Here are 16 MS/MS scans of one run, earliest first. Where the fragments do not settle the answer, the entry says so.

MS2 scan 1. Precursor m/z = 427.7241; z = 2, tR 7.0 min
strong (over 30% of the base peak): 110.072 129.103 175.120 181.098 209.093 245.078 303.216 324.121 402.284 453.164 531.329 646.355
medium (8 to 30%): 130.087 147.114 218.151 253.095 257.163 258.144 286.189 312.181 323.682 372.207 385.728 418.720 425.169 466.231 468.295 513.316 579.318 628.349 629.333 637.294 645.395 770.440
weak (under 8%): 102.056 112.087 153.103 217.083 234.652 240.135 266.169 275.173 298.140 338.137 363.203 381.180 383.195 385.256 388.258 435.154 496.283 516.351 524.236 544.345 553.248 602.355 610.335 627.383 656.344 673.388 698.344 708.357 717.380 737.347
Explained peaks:
y1: 147.114
y2: 218.151
y6: 602.355
y7: 717.380
b2: 253.095
b6: 637.294
y1-18: 129.103
y1-17: 130.087
parent-18(2+): 418.720
immonium H: 110.072
Best candidate: HDVGLDAK
ID confidence: good

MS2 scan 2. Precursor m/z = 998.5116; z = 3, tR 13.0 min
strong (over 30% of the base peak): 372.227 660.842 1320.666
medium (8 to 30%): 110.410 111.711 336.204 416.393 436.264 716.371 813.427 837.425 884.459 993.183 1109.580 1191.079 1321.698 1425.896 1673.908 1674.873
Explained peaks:
y4: 372.227
y10: 813.427
y11: 884.459
y13: 1109.580
y16: 1320.666
y16(2+): 660.842
b12(2+): 716.371
b15(2+): 837.425
Best candidate: LAEKLYQQKAEEGGQPGGPQAGAAGGQPGAK
ID confidence: tentative

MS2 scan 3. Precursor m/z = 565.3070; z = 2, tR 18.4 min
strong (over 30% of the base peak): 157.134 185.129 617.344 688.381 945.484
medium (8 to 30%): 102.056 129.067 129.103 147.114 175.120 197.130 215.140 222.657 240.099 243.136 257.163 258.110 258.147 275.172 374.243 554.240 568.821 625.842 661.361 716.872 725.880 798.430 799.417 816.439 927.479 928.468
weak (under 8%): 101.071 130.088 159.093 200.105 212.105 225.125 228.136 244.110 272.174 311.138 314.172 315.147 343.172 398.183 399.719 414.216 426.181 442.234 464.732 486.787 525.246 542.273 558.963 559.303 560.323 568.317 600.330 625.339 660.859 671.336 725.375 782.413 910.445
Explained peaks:
y1: 147.114
y2: 275.172
y3: 374.243
y4: 560.323
y5: 617.344
y6: 688.381
y7: 816.439
y8: 945.484
b2: 185.129
b3: 314.172
b4: 442.234
y1-18: 129.103
y1-17: 130.088
y2-18: 257.163
y2-17: 258.147
y7-17: 799.417
y8-18: 927.479
y8-17(2+): 464.732
a2: 157.134
internal AG: 129.067
internal QA: 200.105
internal LE-28: 215.140
internal LE-18: 225.125
internal VQ: 228.136
internal EQ-18: 240.099
internal LE: 243.136
internal GW: 244.110
internal EQ: 258.110
internal AGW: 315.147
internal WVQ: 414.216
immonium Q: 101.071
immonium E: 102.056
immonium W: 159.093
Best candidate: ALEQAGWVQK
ID confidence: firm

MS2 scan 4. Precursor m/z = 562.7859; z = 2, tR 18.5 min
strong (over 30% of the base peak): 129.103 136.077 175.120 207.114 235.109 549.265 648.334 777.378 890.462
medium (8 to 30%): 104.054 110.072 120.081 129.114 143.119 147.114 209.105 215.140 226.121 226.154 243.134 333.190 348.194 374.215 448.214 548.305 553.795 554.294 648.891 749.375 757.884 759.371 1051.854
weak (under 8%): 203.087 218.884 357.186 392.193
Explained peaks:
y1: 175.120
y3: 333.190
y4: 448.214
y5: 549.265
y6: 648.334
y7: 777.378
y8: 890.462
b2: 235.109
b3: 348.194
y7-18: 759.371
a2: 207.114
internal LE-28: 215.140
internal LE: 243.134
immonium R: 129.114
immonium Y: 136.077
Best candidate: AYLEVTDTGR
ID confidence: firm

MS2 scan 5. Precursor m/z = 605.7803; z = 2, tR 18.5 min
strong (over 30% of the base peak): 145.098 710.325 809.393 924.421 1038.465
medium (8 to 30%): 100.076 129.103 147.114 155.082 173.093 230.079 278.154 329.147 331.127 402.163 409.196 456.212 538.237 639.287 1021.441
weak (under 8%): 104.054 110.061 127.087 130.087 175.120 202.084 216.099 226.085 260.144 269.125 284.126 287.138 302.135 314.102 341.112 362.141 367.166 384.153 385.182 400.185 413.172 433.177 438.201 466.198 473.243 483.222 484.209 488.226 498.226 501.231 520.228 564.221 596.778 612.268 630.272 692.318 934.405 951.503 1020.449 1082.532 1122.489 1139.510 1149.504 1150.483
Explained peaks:
y1: 147.114
y2: 278.154
y3: 409.196
y4: 538.237
y5: 639.287
y6: 710.325
y7: 809.393
y8: 924.421
y9: 1038.465
y10: 1139.510
b2: 173.093
b3: 287.138
b4: 402.163
b5: 501.231
y1-18: 129.103
y1-17: 130.087
y2-18: 260.144
y4-18: 520.228
y6-18: 692.318
y9-18: 1020.449
y9-17: 1021.441
y10-17: 1122.489
b2-18: 155.082
b3-18: 269.125
b4-18: 384.153
b5-18: 483.222
b5-17: 484.209
a2: 145.098
parent-18(2+): 596.778
internal ND-28: 202.084
internal TN: 216.099
internal ND: 230.079
internal ATE-18: 284.126
internal ATE: 302.135
internal NDV: 329.147
internal TND: 331.127
internal TEM: 362.141
internal NDVA: 400.185
internal ATEM: 433.177
immonium M: 104.054
Best candidate: ATNDVATEMMK
ID confidence: firm

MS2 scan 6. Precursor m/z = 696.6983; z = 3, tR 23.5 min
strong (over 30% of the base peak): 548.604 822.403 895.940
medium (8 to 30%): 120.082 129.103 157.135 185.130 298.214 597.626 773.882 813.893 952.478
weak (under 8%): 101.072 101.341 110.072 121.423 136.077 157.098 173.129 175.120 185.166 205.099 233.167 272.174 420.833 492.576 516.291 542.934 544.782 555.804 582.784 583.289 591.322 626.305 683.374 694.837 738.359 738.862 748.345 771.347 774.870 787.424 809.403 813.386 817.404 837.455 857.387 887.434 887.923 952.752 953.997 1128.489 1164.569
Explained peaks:
y1: 175.120
y4: 516.291
y6: 787.424
y9(2+): 544.782
y10(2+): 626.305
y11(2+): 694.837
y12(2+): 738.359
y13(2+): 773.882
y14(2+): 822.403
y15(2+): 895.940
y15(3+): 597.626
y16(2+): 952.478
b2: 185.130
b3: 298.214
b8: 837.455
y14-18(2+): 813.386
y14-17(2+): 813.893
y15-17(2+): 887.434
a2: 157.135
immonium H: 110.072
immonium F: 120.082
immonium Y: 136.077
y12(2+) M+1: 738.862
Best candidate: AIIFPASHYVSDRDNLNR
ID confidence: firm

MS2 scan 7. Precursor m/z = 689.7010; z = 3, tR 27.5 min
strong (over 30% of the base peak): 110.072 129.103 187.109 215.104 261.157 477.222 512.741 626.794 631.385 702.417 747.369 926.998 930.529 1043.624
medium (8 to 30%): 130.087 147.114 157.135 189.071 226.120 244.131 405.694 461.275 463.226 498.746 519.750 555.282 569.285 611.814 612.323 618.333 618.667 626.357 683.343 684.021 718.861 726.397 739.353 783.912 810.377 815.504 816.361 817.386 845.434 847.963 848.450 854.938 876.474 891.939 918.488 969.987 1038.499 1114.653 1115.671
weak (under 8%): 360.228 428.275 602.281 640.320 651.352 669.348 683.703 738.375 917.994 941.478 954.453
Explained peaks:
y1: 147.114
y2: 261.157
y3: 360.228
y4: 461.275
y6: 631.385
y7: 702.417
y8: 815.504
y9: 930.529
y10: 1043.624
y11: 1114.653
y12(2+): 626.357
y14(2+): 726.397
y15(2+): 783.912
y16(2+): 847.963
y17(2+): 876.474
y18(2+): 926.998
y18(3+): 618.333
b2: 215.104
b9(2+): 477.222
b10(2+): 512.741
b11(2+): 569.285
b12(2+): 626.794
b13(2+): 683.343
b14(2+): 718.861
b15(2+): 747.369
y1-18: 129.103
y1-17: 130.087
y2-17: 244.131
y18-18(2+): 917.994
y18-17(2+): 918.488
b17-18(2+): 845.434
a2: 187.109
parent-18(3+): 683.703
parent-17(3+): 684.021
immonium H: 110.072
y18(3+) M+1: 618.667
Best candidate: DVTGKDAEHALDLAGITVNK
ID confidence: firm

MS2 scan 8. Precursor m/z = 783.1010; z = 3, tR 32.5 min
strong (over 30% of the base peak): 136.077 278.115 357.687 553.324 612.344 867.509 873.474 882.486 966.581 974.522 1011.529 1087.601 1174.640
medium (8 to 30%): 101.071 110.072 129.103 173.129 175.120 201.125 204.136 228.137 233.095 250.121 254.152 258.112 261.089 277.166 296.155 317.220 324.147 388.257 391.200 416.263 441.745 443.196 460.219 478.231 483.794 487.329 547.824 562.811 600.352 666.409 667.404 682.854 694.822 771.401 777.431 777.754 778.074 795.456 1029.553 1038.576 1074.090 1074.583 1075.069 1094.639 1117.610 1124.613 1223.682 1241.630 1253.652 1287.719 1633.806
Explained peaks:
y1: 175.120
y3: 416.263
y4: 553.324
y4(2+): 277.166
y5: 666.409
y6: 795.456
y7: 882.486
y7(2+): 441.745
y8: 1011.529
y9: 1124.613
y9(2+): 562.811
y10: 1253.652
y18(2+): 1038.576
y19(2+): 1074.090
y20(2+): 1117.610
b2: 201.125
b6: 600.352
b9: 867.509
b10: 966.581
b10(2+): 483.794
b11: 1094.639
b11(2+): 547.824
b12: 1223.682
b12(2+): 612.344
y11-17(2+): 682.854
b3-18: 254.152
a2: 173.129
parent-17(3+): 777.431
internal VQ: 228.137
internal QE: 258.112
immonium Q: 101.071
immonium H: 110.072
y19(2+) M+1: 1074.583
Best candidate: LSATARPVAVQELESELHQLR
ID confidence: firm
Apparently also in the isolation window: YNLSLTGDDVVALGK (2+, m/z 782.92): y2 204.136, b2 278.115, y3 317.220, y4 388.257, b3 391.200, b4 478.231, y5 487.329, y9 873.474, y10 974.522, y11 1087.601, y12 1174.640, y13 1287.719

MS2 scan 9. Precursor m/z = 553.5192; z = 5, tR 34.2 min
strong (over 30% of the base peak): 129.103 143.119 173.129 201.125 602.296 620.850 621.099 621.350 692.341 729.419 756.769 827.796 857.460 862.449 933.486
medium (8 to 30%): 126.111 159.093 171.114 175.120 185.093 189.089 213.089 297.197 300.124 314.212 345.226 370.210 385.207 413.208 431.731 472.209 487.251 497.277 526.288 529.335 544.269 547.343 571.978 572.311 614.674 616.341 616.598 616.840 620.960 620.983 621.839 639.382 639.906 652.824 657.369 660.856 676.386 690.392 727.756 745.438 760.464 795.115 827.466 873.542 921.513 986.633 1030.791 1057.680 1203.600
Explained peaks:
y1: 175.120
y4: 547.343
y5: 676.386
y6(2+): 431.731
y9: 1203.600
y9(2+): 602.296
y10(2+): 652.824
y14(2+): 857.460
y14(3+): 571.978
y15(2+): 921.513
y15(3+): 614.674
y18(3+): 727.756
y19(3+): 756.769
y20(3+): 795.115
y21(3+): 827.466
b2: 171.114
y4-18: 529.335
y7-18(2+): 487.251
a2: 143.119
internal KPA: 297.197
internal PDS: 300.124
internal SIL: 314.212
internal IPDS: 413.208
internal PDSIL: 526.288
immonium W: 159.093
y14(3+) M+1: 572.311
y21(3+) M+1: 827.796
Best candidate: IGIPDSILLKPAKLTPDEWEIMKR
ID confidence: firm
Apparently also in the isolation window: STVAANLAAGLAM[Oxidation]EGLR (3+, m/z 554.30): b2 189.089, y3 345.226, y6 692.341, y8 862.449, y9 933.486

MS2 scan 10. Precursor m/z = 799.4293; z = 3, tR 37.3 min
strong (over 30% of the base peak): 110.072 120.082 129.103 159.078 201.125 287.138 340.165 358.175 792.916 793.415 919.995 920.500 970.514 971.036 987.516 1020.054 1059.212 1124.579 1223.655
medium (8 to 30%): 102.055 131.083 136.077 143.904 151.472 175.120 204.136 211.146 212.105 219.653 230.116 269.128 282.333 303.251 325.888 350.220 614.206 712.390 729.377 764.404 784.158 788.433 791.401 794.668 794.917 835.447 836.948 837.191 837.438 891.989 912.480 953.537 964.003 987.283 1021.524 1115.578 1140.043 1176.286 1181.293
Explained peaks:
y2: 204.136
y10: 987.516
y11: 1124.579
y12: 1223.655
y18(2+): 919.995
y19(2+): 970.514
y20(2+): 1020.054
b2: 159.078
b3: 230.116
b4: 287.138
b5: 358.175
y1-18: 129.103
b3-18: 212.105
b4-18: 269.128
b5-18: 340.165
a2: 131.083
internal VT: 201.125
internal IVH: 350.220
immonium H: 110.072
immonium F: 120.082
y18(2+) M+1: 920.500
Best candidate: SAAGAVTGAFNLIVHPADSLSNVGK
ID confidence: good

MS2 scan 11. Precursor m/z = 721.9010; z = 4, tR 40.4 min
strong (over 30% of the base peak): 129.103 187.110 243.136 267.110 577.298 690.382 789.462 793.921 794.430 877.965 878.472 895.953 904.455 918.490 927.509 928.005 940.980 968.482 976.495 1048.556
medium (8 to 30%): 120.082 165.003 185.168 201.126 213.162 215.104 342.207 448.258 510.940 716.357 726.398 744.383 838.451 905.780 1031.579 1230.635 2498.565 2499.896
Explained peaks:
y4: 448.258
y5: 577.298
y6: 690.382
y7: 789.462
y8: 918.490
y9: 1031.579
b2: 267.110
b14(2+): 793.921
b16(2+): 877.965
b17(2+): 927.509
b19(2+): 1048.556
internal EIV: 342.207
b16(2+) M+1: 878.472
b17(2+) M+1: 928.005
Best candidate: EHPEIVVEAIRQQGPAVLEVIETTAR
ID confidence: good

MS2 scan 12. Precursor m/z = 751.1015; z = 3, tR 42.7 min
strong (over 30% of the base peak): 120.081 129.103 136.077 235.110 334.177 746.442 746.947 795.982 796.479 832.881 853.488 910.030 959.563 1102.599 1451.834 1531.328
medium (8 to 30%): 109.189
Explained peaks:
y14(2+): 746.442
y15(2+): 795.982
y16(2+): 853.488
y17(2+): 910.030
y18(2+): 959.563
b2: 235.110
b3: 334.177
y1-18: 129.103
immonium Y: 136.077
y14(2+) M+1: 746.947
y15(2+) M+1: 796.479
Best candidate: AYVVLDVPPRLEQALGQALAK
ID confidence: good

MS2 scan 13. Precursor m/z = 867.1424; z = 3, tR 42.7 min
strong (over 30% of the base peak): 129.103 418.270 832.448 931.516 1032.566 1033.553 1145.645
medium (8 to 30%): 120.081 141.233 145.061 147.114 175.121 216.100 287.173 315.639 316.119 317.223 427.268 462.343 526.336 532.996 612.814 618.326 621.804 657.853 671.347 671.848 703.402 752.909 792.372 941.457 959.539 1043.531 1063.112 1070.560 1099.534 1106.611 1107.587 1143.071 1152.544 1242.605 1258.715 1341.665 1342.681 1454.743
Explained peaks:
y1: 147.114
y3: 317.223
y4: 418.270
y7: 703.402
y8: 832.448
y9: 931.516
y10: 1032.566
y11: 1145.645
y12: 1258.715
b5: 427.268
b6: 526.336
b12: 1070.560
b14: 1242.605
b14(2+): 621.804
b15: 1341.665
b15(2+): 671.347
b16: 1454.743
y1-18: 129.103
internal GTG: 216.100
b15(2+) M+1: 671.848
Best candidate: GKVAAVAEDAGTGDVILTVEDAVTGIK
ID confidence: firm

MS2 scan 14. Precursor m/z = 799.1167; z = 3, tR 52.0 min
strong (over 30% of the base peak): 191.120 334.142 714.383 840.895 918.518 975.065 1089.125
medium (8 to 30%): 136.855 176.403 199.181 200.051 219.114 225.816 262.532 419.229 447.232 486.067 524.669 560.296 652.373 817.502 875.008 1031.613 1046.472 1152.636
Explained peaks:
y6: 714.383
y10: 1152.636
y14(2+): 817.502
y15(2+): 875.008
y16(2+): 918.518
y17(2+): 975.065
y18(2+): 1031.613
y19(2+): 1089.125
b2: 219.114
b3: 334.142
b4: 447.232
a2: 191.120
a4: 419.229
Best candidate: AFDILSDIVLRPLLDPEELAR
ID confidence: good

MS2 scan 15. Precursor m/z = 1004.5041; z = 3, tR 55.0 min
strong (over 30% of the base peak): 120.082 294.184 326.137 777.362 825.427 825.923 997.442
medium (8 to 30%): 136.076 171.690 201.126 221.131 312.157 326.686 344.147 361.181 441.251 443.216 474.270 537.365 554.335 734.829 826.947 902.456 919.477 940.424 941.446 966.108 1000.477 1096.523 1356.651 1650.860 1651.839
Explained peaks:
y3: 361.181
y4: 474.270
y7: 777.362
y8: 940.424
y9: 997.442
y10: 1096.523
y15(2+): 825.427
b3: 344.147
b4: 443.216
b3-18: 326.137
a2: 201.126
internal PPV: 294.184
internal DVP: 312.157
internal PPVF: 441.251
internal PPVFL: 554.335
immonium F: 120.082
immonium Y: 136.076
y15(2+) M+1: 825.923
Best candidate: EVDVPVDFVGFSAPPVFLVGYGMDIGER
ID confidence: good

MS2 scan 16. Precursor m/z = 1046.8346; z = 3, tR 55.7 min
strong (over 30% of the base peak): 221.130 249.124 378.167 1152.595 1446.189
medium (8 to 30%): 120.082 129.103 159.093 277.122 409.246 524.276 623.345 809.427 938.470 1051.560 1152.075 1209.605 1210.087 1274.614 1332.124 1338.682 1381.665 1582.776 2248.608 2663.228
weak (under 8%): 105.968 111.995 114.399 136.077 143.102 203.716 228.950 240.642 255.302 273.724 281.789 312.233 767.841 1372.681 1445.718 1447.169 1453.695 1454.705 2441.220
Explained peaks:
y3: 409.246
y4: 524.276
y5: 623.345
y6: 809.427
y7: 938.470
y8: 1051.560
y9: 1152.595
y10: 1338.682
y11: 1453.695
y12: 1582.776
y18(2+): 1152.075
y19(2+): 1209.605
b2: 249.124
b3: 378.167
b23(2+): 1447.169
y1-18: 129.103
a2: 221.130
internal FE: 277.122
immonium F: 120.082
immonium Y: 136.077
immonium W: 159.093
y11 M+1: 1454.705
Best candidate: TFEVDEDGFLQKFEDWTLEWVDYVK
ID confidence: firm

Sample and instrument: Label-free proteomics of sulfate-reducing bacteria grown on different alcohols as electron donors, with lactate as a non-alcohol control, to identify the alcohol dehydrogenases and aldehyde oxidoreductases used. Desulfofundulus kuznetsovii TPOSR was grown on methanol, ethanol, propanediols, butanol, pentanol and heptanol, with and without cobalt and vitamin B12. Desulfofundulus australicum and Solidesulfovibrio carbinolicus were grown on methanol, ethanol and lactate, in biological triplicates. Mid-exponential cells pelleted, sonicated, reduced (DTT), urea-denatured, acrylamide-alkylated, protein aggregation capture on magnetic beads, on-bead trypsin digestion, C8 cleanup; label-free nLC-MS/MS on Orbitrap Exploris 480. Sample conditions: material: cells; genotype: wild type; treatment: electron donor: ethanol; dose: 20 mM; medium: sulfate basal medium with cobalt and vitamin B12; time: mid-exponential phase. Digested with trypsin. Acquired on Orbitrap Exploris 480 with HCD.